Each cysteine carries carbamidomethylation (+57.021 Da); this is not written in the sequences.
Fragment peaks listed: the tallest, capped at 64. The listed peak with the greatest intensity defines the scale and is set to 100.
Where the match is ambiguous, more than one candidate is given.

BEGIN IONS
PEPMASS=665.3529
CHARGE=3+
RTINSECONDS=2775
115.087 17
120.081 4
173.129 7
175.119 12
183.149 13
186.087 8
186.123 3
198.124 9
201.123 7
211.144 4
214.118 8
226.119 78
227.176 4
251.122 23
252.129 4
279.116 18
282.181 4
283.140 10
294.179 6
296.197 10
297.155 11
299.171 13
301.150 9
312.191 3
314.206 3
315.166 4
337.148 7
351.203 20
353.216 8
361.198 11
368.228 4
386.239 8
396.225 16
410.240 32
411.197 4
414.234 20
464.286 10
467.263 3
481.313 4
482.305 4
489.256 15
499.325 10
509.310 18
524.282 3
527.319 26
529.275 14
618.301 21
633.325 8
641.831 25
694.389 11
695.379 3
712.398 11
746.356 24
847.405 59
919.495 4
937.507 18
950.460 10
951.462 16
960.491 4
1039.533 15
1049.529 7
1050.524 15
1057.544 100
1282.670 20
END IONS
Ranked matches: {"GGVSLLGQPQPLTQEQWR": "almost certain, 99%"}
Modified residues: none
Calculated monoisotopic mass: 1993.0381 Da
Error: -0.6 ppm
Share of listed intensity explained: 71%
Species: Homo sapiens
Precursor neutral mass: 1993.037 Da
Stretches of unproven order: G1-V3, G7-Q8, P9-Q10
What each peak is: y1+ 175.119; y2+ 361.198; y3+ 489.256; y4+ 618.301; y5+ 746.356; y6+ 847.405; y7+ 960.491; y8+ 1057.544; y8++ 529.275; y10++ 641.831; b3+ 214.118; b4+ 301.150; b5+ 414.234; b6+ 527.319; b8+ 712.398; b10+ 937.507; y8-H2O+ 1039.533; b4-H2O+ 283.140; b5-H2O+ 396.225; b6-H2O+ 509.310; b8-H2O+ 694.389; b10-H2O+ 919.495; a3+ 186.123; a5+ 386.239; a6+ 499.325; internal-SL-CO 173.129; internal-PL-CO 183.149; internal-GQ 186.087; internal-QP-CO 198.124; internal-SL 201.123; internal-PL 211.144; internal-QP 226.119; internal-LL 227.176; internal-PLT-H2O 294.179; internal-SLL-H2O 296.197; internal-LGQ 299.171; internal-PLT 312.191; internal-SLL 314.206; internal-GQPQ 411.197

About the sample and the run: Sample species: Homo sapiens. Fragmentation was done with HCD.